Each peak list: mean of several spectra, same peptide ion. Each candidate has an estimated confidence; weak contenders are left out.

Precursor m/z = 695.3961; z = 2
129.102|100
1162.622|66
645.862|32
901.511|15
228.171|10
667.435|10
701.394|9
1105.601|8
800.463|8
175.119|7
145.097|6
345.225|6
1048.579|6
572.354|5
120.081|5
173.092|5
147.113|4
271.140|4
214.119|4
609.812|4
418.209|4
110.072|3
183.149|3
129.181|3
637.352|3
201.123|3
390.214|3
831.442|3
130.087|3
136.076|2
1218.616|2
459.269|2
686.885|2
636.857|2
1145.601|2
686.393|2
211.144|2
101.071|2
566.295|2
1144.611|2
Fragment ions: 175.119 -> y1 +R, 345.225 -> y3 +GI, 459.269 -> y4 +N, 572.354 -> y5 +L, 701.394 -> y6 +E, 800.463 -> y7 +V, 901.511 -> y8 +T, 1048.579 -> y9 +F, 1105.601 -> y10 +G, 1162.622 -> y11 +G, 645.862 -> y12^2+ +K, 228.171 -> b2 +VK, 1144.611 -> y11-18, 1145.601 -> y11-17, 636.857 -> y12-18^2+, 637.352 -> y12-17^2+, 211.144 -> b2-17, 686.393 -> parent-18^2+, 686.885 -> parent-17^2+, 201.123 -> int TV, 390.214 -> int KGGF, 120.081 -> imm F
Candidates:
  VKGGFTVELNGIR: 99%
PTMs: none
Formula: C62H104N18O18
Calculated mass: 1388.7776 Da
Intensity explained: 55%
Bonds covered: 11 of 12
From protein: Small ribosomal subunit protein bS1 (rpsA, P0AG67)
Protein's organism: Escherichia coli

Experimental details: organism=Escherichia coli. Tandem mass spectra were obtained by HCD.